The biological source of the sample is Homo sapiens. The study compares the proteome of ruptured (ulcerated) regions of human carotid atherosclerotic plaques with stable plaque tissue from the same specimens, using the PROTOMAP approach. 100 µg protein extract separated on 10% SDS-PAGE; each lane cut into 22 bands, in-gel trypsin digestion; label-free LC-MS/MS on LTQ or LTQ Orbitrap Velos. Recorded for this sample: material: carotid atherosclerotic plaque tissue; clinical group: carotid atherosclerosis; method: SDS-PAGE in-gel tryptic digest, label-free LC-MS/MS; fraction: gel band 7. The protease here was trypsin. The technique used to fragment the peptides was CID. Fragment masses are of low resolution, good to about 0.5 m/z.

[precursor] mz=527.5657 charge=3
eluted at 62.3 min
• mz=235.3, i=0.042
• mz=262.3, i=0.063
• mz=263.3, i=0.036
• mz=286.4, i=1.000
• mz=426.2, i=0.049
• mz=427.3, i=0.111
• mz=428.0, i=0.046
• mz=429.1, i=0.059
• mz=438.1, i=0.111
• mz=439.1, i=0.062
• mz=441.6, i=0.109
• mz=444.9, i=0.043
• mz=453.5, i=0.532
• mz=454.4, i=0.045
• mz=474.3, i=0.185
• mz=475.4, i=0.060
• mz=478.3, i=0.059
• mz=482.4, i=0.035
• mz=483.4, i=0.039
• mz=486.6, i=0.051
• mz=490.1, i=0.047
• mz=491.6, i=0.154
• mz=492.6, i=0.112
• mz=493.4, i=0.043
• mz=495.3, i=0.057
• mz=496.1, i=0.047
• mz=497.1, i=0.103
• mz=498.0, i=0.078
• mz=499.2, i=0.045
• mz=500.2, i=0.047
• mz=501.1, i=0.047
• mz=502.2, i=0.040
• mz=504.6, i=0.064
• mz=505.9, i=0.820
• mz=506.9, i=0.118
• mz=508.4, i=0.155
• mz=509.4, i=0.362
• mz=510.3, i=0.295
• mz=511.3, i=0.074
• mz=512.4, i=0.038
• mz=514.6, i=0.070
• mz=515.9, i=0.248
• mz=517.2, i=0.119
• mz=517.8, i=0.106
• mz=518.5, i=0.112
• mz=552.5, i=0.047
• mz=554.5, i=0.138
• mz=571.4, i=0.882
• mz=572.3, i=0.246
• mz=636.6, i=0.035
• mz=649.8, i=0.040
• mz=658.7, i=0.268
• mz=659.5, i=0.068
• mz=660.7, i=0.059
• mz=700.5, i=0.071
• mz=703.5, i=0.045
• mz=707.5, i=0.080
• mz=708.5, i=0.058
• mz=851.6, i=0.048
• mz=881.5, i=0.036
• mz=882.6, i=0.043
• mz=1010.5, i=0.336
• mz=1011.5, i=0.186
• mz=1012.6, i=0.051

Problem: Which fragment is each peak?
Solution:
y2 +SR	262.3
y4 +PD	474.3
y5 +P	571.4
y5(2+)	286.4
y6 +E	700.5
y7(2+) +C[+71.0371]	438.1
y8(2+) +D	495.3
y9(2+) +N	552.5
b3 +KYW	478.3
b5 +ND	707.5
b6 +C[+71.0371]	881.5
b6(2+)	441.6
b7 +E	1010.5
b7(2+)	505.9
b8(2+) +P	554.5
y4 M+1	475.4
y5 M+1	572.3
b7 M+1	1011.5

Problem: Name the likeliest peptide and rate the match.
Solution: KYWNDC[+71.0371]EPPDSR (highly likely)

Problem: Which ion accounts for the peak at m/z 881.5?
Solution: The peak at m/z 881.5 is the ion b6, which here means the first 6 residues (KYWNDC), charge 1+.

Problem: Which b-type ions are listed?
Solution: b3, b5, b6, b7 and b8.

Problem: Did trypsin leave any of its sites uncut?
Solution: Yes: after K1 (1 in all).

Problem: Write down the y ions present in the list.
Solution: y2, y4, y5, y6, y7, y8 and y9.